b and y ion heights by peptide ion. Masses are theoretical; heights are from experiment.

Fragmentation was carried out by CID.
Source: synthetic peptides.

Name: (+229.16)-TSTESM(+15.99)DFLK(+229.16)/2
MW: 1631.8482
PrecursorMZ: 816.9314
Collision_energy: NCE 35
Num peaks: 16
331.22 54 b1
376.28 405 y1
418.25 27 b2
489.36 81 y2
519.30 54 b3
636.43 999 y3
648.34 243 b4
735.37 135 b5
751.46 108 y4
985.52 162 y6
997.43 567 b7
1114.57 54 y7
1144.50 54 b8
1215.61 27 y8
1257.59 216 b9
1302.64 81 y9

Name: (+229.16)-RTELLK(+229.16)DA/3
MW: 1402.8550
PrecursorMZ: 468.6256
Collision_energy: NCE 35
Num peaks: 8
308.68 999 b3++
386.27 250 b1
421.77 250 b5++
562.34 749 y3
600.40 250 b6++
616.36 250 b3
675.42 250 y4
788.51 250 y5

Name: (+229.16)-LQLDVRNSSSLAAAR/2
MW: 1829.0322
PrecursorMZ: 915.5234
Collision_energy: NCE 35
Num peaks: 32
343.25 40 b1
388.23 10 y4
471.31 100 b2
501.31 20 y5
534.82 10 b7++
566.32 240 y11++
584.40 50 b3
588.35 20 y6
621.85 10 b9++
623.83 50 y12++
665.37 30 b10++
675.38 30 y7
680.37 10 y13++
699.42 999 b4
721.91 30 b11++
744.40 60 y14++
757.43 80 b12++
762.41 40 y8
792.95 170 b13++
798.49 30 b5
828.47 150 b14++
876.45 90 y9
954.59 40 b6
1032.55 20 y10
1068.64 30 b7
1131.62 629 y11
1155.67 20 b8
1242.70 10 b9
1246.65 40 y12
1513.85 20 b12
1584.89 30 b13
1655.93 160 b14

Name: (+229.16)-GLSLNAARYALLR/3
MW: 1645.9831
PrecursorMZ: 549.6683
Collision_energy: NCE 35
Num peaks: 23
175.12 110 y1
287.19 20 b1
288.20 30 y2
396.25 10 y6++
400.28 40 b2
401.29 50 y3
431.77 20 y7++
467.29 20 y8++
472.32 110 y4
487.31 150 b3
506.81 100 b8++
524.31 30 y9++
580.85 20 y10++
588.34 40 b9++
600.39 110 b4
623.86 210 b10++
624.36 260 y11++
635.39 220 y5
680.91 999 y12++
714.43 160 b5
736.94 839 b12++
785.47 60 b6
856.51 40 b7

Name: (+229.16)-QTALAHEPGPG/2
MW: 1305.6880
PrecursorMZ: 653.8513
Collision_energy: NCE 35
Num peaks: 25
230.11 170 y3
297.14 10 y6++
327.17 420 y4
332.66 20 y7++
358.23 40 b1
389.20 10 y8++
426.25 40 b6++
456.21 60 y5
459.28 30 b2
475.24 30 y10++
490.77 280 b7++
530.31 60 b3
539.30 130 b8++
567.81 250 b9++
593.27 100 y6
616.34 320 b10++
643.40 60 b4
664.30 20 y7
714.43 110 b5
777.39 30 y8
851.49 150 b6
949.47 20 y10
980.54 999 b7
1077.59 40 b8
1134.61 20 b9

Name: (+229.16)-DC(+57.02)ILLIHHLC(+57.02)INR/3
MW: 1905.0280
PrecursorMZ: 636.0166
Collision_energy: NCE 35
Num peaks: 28
289.16 30 y2
345.20 40 b1
402.25 50 y3
406.71 330 y6++
475.24 460 y7++
505.23 90 b2
531.78 120 y8++
547.82 310 b7++
562.28 460 y4
588.33 110 y9++
616.34 509 b8++
618.31 340 b3
644.87 30 y10++
672.89 220 b9++
675.36 779 y5
701.41 40 y11++
731.40 440 b4
752.90 150 b10++
781.43 80 y12++
809.44 110 b11++
812.42 999 y6
844.48 689 b5
866.47 190 b12++
949.48 360 y7
957.56 719 b6
1062.56 60 y8
1094.62 210 b7
1175.65 20 y9

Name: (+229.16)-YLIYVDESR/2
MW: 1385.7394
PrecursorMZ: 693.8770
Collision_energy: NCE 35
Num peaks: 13
262.15 480 y2
391.19 619 y3
393.23 280 b1
506.32 400 b2
605.29 60 y5
619.40 430 b3
768.35 260 y6
782.46 310 b4
881.44 460 y7
994.52 330 y8
996.56 999 b6
1125.60 519 b7
1212.64 70 b8

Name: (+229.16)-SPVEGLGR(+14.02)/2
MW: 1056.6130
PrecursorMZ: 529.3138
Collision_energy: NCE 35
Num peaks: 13
189.13 70 y1
317.20 390 b1
359.24 10 y3
371.22 20 y7++
416.26 509 y4
513.32 130 b3
545.30 70 y5
642.37 440 b4
644.37 50 y6
699.39 210 b5
741.43 999 y7
812.47 280 b6
869.49 380 b7

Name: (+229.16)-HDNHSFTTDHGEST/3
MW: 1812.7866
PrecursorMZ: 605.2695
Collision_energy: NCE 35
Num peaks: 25
207.10 36 y2
298.65 18 b3++
336.14 73 y3
367.23 273 b1
393.16 73 y4
410.70 382 b5++
482.26 999 b2
484.23 127 b6++
497.71 36 y9++
530.22 781 y5
534.76 91 b7++
541.23 91 y10++
585.28 145 b8++
642.79 363 b9++
645.25 36 y6
666.78 818 y12++
711.32 291 b10++
733.36 73 b4
739.83 127 b11++
746.30 73 y7
804.36 545 b12++
820.39 36 b5
847.34 291 y8
994.41 218 y9
1081.44 273 y10

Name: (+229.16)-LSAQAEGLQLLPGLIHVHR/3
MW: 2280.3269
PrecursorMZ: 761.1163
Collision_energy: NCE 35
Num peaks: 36
312.18 40 y2
331.20 10 y5++
343.25 50 b1
411.25 30 y3
416.25 30 y7++
430.29 20 b2
464.78 220 y8++
501.32 40 b3
521.32 50 y9++
548.31 100 y4
577.86 60 y10++
629.38 120 b4
641.89 40 y11++
661.39 100 y5
698.43 90 y12++
700.42 130 b5
726.94 120 y13++
774.47 30 y6
826.98 30 y15++
829.46 160 b6
831.49 90 y7
886.48 330 b7
891.01 30 y16++
926.53 30 y17++
928.55 999 y8
936.05 100 b16++
970.05 90 y18++
985.59 70 b17++
999.57 100 b8
1041.63 130 y9
1054.11 80 b18++
1127.63 70 b9
1154.72 60 y10
1240.71 50 b10
1282.77 20 y11
1353.79 90 b11